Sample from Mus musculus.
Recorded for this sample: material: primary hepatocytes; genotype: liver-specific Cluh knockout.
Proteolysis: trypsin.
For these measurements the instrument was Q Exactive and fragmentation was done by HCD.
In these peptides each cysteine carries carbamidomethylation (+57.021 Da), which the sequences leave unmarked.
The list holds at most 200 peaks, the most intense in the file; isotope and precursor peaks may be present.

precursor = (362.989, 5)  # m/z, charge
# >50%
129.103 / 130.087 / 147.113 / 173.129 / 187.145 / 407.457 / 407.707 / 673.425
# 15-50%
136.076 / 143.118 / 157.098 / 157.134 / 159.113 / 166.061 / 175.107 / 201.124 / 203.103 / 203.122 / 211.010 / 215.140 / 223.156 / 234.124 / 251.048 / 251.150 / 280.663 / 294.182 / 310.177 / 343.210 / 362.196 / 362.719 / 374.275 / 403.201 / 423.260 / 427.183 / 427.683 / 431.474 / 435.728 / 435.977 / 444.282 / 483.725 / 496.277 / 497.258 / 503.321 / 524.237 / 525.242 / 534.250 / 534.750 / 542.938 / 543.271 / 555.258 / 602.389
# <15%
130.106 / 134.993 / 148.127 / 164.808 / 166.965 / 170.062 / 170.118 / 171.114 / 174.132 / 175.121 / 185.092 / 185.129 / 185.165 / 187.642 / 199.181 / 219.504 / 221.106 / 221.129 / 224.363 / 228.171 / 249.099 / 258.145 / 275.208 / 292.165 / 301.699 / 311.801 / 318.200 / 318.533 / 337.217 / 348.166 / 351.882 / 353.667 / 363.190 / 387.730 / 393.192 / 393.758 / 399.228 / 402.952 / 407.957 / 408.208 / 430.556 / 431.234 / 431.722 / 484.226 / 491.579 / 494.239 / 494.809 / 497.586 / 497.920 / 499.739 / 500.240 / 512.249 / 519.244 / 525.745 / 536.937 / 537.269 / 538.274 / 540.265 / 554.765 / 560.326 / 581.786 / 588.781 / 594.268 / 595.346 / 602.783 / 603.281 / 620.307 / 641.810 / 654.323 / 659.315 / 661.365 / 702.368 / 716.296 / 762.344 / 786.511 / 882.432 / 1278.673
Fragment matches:
147.113	y1 +K
310.177	y2 +Y
423.260	y3 +I
560.326	y4 +H
280.663	y4(2+)
661.365	y5 +T
221.129	y5(3+)
387.730	y6(2+) +I
497.258	y12(3+)
542.938	y13(3+) +H
185.129	b2 +AI
519.244	b9(2+)
129.103	y1-H2O
130.087	y1-NH3
292.165	y2-H2O
157.134	a2
136.076	immonium Y
130.106	y1-H2O 13C
543.271	y13(3+) 13C
ID: AIHSNNREDITHIYK
Probability correct: 0.99
PTMs: none
Chemical formula: C78H123N25O25
Monoisotopic mass: 1809.9122 Da
Matched intensity: 23%
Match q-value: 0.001
Taxon: Mus musculus
Stretches of unproven order: A1-I2, S4-D9
Probably co-isolated: TTTIAVEVKK/3 at m/z 363.89, with b2 203.103, y2 275.208, y3 374.275, y4 503.321, y5 602.389, y6 673.425, y7 786.511